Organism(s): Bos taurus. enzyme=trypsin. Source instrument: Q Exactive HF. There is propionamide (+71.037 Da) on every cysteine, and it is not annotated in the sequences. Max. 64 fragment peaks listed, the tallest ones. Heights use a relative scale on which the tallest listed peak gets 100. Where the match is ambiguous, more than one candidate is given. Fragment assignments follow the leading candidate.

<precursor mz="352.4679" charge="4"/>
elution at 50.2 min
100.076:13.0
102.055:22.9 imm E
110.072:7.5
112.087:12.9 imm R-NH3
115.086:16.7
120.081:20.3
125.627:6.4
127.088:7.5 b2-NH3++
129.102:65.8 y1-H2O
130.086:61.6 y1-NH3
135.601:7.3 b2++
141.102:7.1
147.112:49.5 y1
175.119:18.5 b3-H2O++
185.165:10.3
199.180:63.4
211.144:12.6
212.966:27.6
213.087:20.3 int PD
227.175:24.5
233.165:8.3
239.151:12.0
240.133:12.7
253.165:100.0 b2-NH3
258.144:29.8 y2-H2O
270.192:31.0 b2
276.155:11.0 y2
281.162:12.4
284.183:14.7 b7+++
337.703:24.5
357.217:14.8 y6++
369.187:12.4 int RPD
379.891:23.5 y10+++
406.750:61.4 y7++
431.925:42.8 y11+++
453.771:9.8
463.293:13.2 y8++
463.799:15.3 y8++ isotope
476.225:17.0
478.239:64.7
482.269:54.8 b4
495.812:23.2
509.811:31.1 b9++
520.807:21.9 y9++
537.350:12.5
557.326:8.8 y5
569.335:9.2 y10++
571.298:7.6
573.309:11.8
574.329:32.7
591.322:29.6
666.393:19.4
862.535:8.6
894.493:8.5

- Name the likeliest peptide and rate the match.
  LRPDLVRPALEK
Match probability: 99%
Also possible: none found

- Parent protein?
  NADP-dependent oxidoreductase domain-containing protein (LOC527068, M0QW04), residues 90 to 101.

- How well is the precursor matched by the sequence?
  Taking 352.4674 as the calculated m/z, the error equals +1.4 ppm.

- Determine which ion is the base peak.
  Assignment for m/z 253.165: b2-NH3, i.e. the first 2 residues (LR), charge 1+ after loss of ammonia.

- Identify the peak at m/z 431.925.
  You are looking at y11+++ at m/z 431.925, which corresponds to the last 11 residues (RPDLVRPALEK), charge 3+.